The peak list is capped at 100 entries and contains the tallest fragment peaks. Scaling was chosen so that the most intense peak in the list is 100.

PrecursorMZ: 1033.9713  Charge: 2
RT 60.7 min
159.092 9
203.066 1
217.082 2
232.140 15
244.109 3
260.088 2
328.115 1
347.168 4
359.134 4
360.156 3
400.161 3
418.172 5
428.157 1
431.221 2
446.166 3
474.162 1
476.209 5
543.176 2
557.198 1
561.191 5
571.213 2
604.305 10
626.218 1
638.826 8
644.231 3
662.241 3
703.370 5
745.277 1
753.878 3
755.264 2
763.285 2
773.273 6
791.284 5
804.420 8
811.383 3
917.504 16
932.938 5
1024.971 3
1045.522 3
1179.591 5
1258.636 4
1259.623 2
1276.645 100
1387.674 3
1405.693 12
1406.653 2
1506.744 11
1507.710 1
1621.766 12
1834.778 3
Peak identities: y2 (232.140), y3 (347.168), y4 (476.209), y5 (604.305), y6 (703.370), y7 (804.420), y8 (917.504), y10 (1179.591), y11 (1276.645), y11^2+ (638.826), y12 (1405.693), y13 (1506.744), y13^2+ (753.878), y14 (1621.766), y14^2+ (811.383), y16^2+ (932.938), b2 (203.066), b3 (260.088), b4 (446.166), b5 (561.191), b6 (662.241), b7 (791.284), y11-H2O (1258.636), y11-NH3 (1259.623), y12-H2O (1387.674), b4-H2O (428.157), b6-H2O (644.231), b7-H2O (773.273), a4 (418.172), a7 (763.285), precursor-H2O^2+ (1024.971), internal DT (217.082), internal GW (244.109), internal DGW (359.134), internal PFD (360.156), internal DGWD (474.162), immonium W (159.092)
Best hit: SDGWDTEPFDLTVKEDGR
Probability correct: 99%
Mods: none
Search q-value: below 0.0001
Protein: Peptidase M20 dimerisation domain-containing protein (SMACR_06937, A0A8S8ZS56)
Location: 163-180
Species: Sordaria macrospora
Precursor neutral mass: 2065.928 Da
Order not shown by the fragments: S1-D2, F9-D10, G17-R18

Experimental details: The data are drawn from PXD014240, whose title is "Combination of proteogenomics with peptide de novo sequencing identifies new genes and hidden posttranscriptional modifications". The sample comes from Sordaria macrospora. Peptides were generated by digestion with trypsin.